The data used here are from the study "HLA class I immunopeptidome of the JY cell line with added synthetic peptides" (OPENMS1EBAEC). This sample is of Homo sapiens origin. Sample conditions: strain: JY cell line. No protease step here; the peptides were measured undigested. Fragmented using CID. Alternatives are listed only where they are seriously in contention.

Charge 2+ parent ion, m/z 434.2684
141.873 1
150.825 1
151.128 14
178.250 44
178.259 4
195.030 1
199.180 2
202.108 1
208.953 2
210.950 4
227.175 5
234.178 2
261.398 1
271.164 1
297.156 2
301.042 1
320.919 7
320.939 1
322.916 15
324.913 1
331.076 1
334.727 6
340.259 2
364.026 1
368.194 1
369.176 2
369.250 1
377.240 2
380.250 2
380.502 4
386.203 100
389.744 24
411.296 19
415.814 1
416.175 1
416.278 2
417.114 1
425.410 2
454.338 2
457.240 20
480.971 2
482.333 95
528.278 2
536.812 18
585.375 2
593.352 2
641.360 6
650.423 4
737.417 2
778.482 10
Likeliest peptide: LLLAAPAQA (0.99)
PTMs: none; Molecular formula: C40H70N10O11; Backbone bonds with an ion: 6 of 8; From protein: Ganglioside GM2 activator (GM2A, P17900); Location: 15-23; Protein's organism: Homo sapiens; Order taken from the database: P6-A7
Peaks accounted for: 199.180 = a2 | 227.175 = b2 | 297.156 = int PAQ | 340.259 = b3 | 368.194 = y4-H2O | 369.176 = y4-NH3 | 369.250 = int LLAA | 386.203 = y4 | 411.296 = b4 | 454.338 = a5 | 457.240 = y5 | 482.333 = b5 | 528.278 = y6 | 641.360 = y7 | 650.423 = b7 | 737.417 = y8-NH3 | 778.482 = b8